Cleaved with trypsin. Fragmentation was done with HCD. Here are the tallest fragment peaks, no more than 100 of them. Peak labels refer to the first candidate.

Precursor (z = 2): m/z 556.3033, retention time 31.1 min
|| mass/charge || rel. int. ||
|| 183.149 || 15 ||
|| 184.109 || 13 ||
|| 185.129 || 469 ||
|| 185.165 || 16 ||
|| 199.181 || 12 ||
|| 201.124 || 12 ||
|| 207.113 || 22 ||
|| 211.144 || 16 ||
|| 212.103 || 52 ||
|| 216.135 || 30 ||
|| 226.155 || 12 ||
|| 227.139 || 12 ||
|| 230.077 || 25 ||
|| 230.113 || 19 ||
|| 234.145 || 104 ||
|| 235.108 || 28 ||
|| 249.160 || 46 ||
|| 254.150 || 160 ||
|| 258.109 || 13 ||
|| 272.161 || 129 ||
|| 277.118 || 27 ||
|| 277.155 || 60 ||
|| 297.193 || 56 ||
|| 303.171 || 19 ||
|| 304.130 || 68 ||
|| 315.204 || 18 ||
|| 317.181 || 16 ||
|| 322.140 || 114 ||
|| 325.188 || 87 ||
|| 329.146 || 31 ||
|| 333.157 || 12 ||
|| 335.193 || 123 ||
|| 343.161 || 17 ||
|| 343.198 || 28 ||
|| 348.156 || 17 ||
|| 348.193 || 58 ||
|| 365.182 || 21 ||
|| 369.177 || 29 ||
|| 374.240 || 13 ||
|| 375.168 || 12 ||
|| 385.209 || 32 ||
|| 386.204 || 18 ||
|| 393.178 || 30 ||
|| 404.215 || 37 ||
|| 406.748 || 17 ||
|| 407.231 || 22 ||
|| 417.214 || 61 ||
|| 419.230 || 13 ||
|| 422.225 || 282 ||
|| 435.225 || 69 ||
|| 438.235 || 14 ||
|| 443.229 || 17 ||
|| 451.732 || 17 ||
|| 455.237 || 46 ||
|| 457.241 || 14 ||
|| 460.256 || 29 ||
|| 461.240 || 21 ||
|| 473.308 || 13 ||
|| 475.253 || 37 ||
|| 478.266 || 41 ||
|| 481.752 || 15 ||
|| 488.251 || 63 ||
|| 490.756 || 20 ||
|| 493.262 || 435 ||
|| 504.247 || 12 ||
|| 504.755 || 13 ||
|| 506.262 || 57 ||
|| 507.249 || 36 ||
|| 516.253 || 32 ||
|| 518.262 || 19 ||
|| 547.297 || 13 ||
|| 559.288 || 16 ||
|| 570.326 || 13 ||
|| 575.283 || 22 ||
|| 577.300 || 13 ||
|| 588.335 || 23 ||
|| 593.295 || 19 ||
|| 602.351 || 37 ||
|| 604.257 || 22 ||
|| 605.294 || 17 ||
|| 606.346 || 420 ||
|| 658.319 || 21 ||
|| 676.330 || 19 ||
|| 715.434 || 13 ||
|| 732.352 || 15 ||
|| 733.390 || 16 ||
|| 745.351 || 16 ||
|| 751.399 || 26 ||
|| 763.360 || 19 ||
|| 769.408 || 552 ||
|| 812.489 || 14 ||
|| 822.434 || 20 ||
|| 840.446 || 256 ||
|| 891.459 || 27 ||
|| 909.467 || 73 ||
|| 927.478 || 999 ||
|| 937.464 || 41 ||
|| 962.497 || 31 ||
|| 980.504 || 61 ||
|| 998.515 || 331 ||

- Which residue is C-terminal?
  Lysine, written K.

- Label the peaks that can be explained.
  234.145 y2 +SK
335.193 y3 +T
422.225 y4 +S
493.262 y5 +A
606.346 y6 +L
769.408 y7 +Y
385.209 y7²⁺
840.446 y8 +A
927.478 y9 +S
998.515 y10 +A
185.129 b2 +LA
272.161 b3 +S
343.198 b4 +A
506.262 b5 +Y
216.135 y2-H2O
317.181 y3-H2O
404.215 y4-H2O
475.253 y5-H2O
588.335 y6-H2O
751.399 y7-H2O
822.434 y8-H2O
909.467 y9-H2O
455.237 y9-H2O²⁺
980.504 y10-H2O
490.756 y10-H2O²⁺
254.150 b3-H2O
325.188 b4-H2O
488.251 b5-H2O
315.204 a4
478.266 a5
547.297 prec-H2O²⁺
207.113 int AY-CO
212.103 int ASA-H2O
230.113 int ASA
235.108 int AY
249.160 int YL-CO
277.155 int YL
304.130 int SAY-H2O
322.140 int SAY
348.193 int AYL
393.178 int ASAY
419.230 int AYLA
435.225 int SAYL

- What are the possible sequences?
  {"LASAYLASTSK": 0.99}

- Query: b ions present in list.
  b2, b3, b4 and b5.